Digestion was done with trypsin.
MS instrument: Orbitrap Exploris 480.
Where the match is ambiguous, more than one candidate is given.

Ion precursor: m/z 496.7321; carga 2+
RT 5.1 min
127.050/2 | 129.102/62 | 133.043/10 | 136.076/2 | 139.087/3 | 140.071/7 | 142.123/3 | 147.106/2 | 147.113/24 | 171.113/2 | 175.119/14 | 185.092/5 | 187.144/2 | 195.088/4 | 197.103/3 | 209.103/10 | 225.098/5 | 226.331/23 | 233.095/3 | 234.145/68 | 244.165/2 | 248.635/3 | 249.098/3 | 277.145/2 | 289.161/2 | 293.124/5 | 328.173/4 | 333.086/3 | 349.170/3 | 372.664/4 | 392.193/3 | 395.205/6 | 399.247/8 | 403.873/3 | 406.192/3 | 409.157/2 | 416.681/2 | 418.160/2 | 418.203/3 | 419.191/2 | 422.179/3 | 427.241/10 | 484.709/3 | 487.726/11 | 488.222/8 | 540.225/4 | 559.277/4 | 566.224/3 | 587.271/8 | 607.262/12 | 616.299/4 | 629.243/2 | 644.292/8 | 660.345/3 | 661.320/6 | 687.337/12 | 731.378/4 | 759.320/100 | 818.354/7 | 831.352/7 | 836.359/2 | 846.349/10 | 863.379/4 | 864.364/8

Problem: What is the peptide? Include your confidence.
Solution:
1) RGNVC(cam)GDSK (near certain, 99%)

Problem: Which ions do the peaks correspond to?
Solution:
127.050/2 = unknown | 129.102/62 = y1-H2O | 133.043/10 = imm C(cam) | 136.076/2 = unknown | 139.087/3 = unknown | 140.071/7 = unknown | 142.123/3 = unknown | 147.106/2 = unknown | 147.113/24 = y1 | 171.113/2 = unknown | 175.119/14 = unknown | 185.092/5 = unknown | 187.144/2 = unknown | 195.088/4 = y4-NH3²⁺ | 197.103/3 = b2-NH3 | 209.103/10 = unknown | 225.098/5 = unknown | 226.331/23 = unknown | 233.095/3 = unknown | 234.145/68 = y2 | 244.165/2 = unknown | 248.635/3 = unknown | 249.098/3 = unknown | 277.145/2 = unknown | 289.161/2 = unknown | 293.124/5 = unknown | 328.173/4 = b3 | 333.086/3 = internal C(cam)GD | 349.170/3 = y3 | 372.664/4 = unknown | 392.193/3 = unknown | 395.205/6 = unknown | 399.247/8 = a4 | 403.873/3 = unknown | 406.192/3 = y4 | 409.157/2 = unknown | 416.681/2 = unknown | 418.160/2 = unknown | 418.203/3 = unknown | 419.191/2 = unknown | 422.179/3 = unknown | 427.241/10 = b4 | 484.709/3 = unknown | 487.726/11 = precursor-H2O²⁺ | 488.222/8 = precursor-NH3²⁺ | 540.225/4 = unknown | 559.277/4 = a5 | 566.224/3 = y5 | 587.271/8 = b5 | 607.262/12 = unknown | 616.299/4 = a6 | 629.243/2 = unknown | 644.292/8 = b6 | 660.345/3 = unknown | 661.320/6 = unknown | 687.337/12 = unknown | 731.378/4 = unknown | 759.320/100 = b7 | 818.354/7 = a8 | 831.352/7 = unknown | 836.359/2 = y8 | 846.349/10 = b8 | 863.379/4 = unknown | 864.364/8 = unknown

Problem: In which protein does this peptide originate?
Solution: Elongation factor 1-alpha 2 (Eef1a2, P62632), residues 322 to 330; number of other genes with the same peptide: 1.